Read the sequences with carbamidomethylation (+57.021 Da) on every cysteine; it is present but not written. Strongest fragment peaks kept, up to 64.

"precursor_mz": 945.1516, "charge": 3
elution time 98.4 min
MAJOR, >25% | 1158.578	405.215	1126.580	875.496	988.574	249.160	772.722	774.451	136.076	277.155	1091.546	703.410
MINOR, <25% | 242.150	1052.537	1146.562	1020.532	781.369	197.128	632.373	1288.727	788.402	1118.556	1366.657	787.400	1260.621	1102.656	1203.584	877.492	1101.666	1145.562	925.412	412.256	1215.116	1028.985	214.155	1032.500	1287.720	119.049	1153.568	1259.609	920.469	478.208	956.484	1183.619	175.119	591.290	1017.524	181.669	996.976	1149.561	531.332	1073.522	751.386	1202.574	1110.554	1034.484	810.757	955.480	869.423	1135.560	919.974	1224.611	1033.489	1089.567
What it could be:
  YLQIPDAGHLGFFERPEAVNTAM(+15.99)LK - highly likely, 90%
Error: +2.1 ppm
Explained intensity: 41%
Protein match: Putative non-heme bromoperoxidase BpoC (bpoC, P9WNH1)
Taxon: Mycobacterium tuberculosis
Annotation:
y10: 1089.567
y16++: 919.974
y19++: 1052.537
y21++: 1158.578
y22++: 1215.116
b2: 277.155
b3: 405.215
y19-CH4SO++: 1020.532
y21-CH4SO++: 1126.580
y21-H2O++: 1149.561
b10-NH3: 1091.546
a2: 249.160
int. PDAGH: 478.208
int. PDAGHL: 591.290
imm Y: 136.076
y16++ 13C: 920.469
Further peaks fit a co-eluting peptide: YVIHAATM(+15.99)ELGGPTSGEIITAATAATLR, charge 3, m/z 944.49; its peaks: y1 175.119, y6 632.373, y7 703.410, y8 774.451, y9 875.496, y10 988.574, y11 1101.666, b10 1145.562, b12 1259.609, y13 1287.720

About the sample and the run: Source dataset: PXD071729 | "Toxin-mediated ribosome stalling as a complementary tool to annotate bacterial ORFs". The sample material stems from Mycobacterium tuberculosis H37Rv. Protease for the digest: trypsin. The data come from Orbitrap Eclipse.